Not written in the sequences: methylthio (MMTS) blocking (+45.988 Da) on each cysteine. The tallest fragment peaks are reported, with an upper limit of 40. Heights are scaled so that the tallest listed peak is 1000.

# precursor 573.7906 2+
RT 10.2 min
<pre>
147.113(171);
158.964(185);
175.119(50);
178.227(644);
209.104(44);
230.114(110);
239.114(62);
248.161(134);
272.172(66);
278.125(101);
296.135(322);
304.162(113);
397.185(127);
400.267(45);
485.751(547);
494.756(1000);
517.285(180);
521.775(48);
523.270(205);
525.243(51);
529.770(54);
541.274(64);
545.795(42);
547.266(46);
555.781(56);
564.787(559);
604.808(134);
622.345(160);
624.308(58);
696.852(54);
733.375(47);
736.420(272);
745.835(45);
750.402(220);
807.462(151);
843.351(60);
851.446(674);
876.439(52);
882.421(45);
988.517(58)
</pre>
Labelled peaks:
| m/z | ion |
|---|---|
| 147.113 | y1 |
| 248.161 | y2 |
| 523.270 | y5 |
| 622.345 | y6 |
| 750.402 | y7 |
| 851.446 | y8 |
| 988.517 | y9 |
| 494.756 | y9^2 |
| 296.135 | b3 |
| 397.185 | b4 |
| 525.243 | b5 |
| 624.308 | b6 |
| 733.375 | y7-NH3 |
| 485.751 | y9-H2O^2 |
| 278.125 | b3-H2O |
| 564.787 | precursor-H2O^2 |
| 209.104 | internal-AH |
| 230.114 | internal-TQ |
| 239.114 | internal-HT |
Ranking:
1. SAHTQVSTSTK (very strong)
Formula: C46H79N15O19
Calculated mass: 1145.5677 Da
Cleavages seen: 7 of 10
Source protein: N-acetyltransferase ESCO1 (Esco1, Q69Z69)
Protein's organism: Mus musculus
Observed mass: 1145.567 Da

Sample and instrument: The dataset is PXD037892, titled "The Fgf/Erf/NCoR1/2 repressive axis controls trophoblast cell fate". Derived from Mus musculus. The study asks how Fgf/Erk signalling inhibition in mouse trophoblast stem cells turns the repressor Erf into a partner of the NCoR1/2 co-repressor complex to drive differentiation. Flag-tagged Erf or Tbl1x was pulled down from nuclear extracts of PD0325901-treated cells and interactors were identified by mass spectrometry. These two runs are Tbl1x-3xFlag pull-downs after PD treatment. The sample: strain: TSGFP trophoblast stem cell line; material: trophoblast stem cells; genotype: Tbl1x-3xFlag overexpression; treatment: PD0325901; dose: 3 µM; extract: anti-FLAG co-immunoprecipitation of nuclear extract, on-bead digest; method: Orbitrap Fusion Lumos. Protein cleavage by trypsin. Note that fragmentation was by HCD.